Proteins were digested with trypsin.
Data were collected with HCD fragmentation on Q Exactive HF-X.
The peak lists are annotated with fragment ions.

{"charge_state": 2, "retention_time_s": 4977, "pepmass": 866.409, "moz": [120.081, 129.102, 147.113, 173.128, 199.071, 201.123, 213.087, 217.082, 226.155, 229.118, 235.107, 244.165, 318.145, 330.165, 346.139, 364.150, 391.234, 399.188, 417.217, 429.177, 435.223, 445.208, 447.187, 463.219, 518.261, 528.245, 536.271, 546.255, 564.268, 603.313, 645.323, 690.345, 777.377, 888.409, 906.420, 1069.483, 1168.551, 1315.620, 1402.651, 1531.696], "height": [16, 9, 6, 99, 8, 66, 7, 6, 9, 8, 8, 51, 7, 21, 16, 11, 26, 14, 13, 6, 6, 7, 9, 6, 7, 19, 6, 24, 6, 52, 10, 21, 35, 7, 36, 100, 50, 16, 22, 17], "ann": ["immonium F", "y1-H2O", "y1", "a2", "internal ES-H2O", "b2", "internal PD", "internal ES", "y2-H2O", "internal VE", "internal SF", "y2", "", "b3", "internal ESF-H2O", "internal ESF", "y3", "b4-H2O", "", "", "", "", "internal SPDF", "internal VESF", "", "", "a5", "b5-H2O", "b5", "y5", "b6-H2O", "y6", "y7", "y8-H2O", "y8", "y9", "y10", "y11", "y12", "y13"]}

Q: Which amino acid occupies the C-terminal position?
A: K = lysine.

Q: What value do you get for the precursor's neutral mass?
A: 1730.803 Da, calculated as (m/z − 1.00728) × 2.

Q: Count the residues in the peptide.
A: Number of residues: 15.

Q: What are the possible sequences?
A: {"TVESFVYESSPDFPK": "secure, 99%"}

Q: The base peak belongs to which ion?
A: The peak at m/z 1069.483 is y9: the last 9 residues (YESSPDFPK), charge 1+.

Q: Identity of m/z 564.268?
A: m/z 564.268: b5, the first 5 residues (TVESF), charge 1+.

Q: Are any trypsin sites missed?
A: None were missed.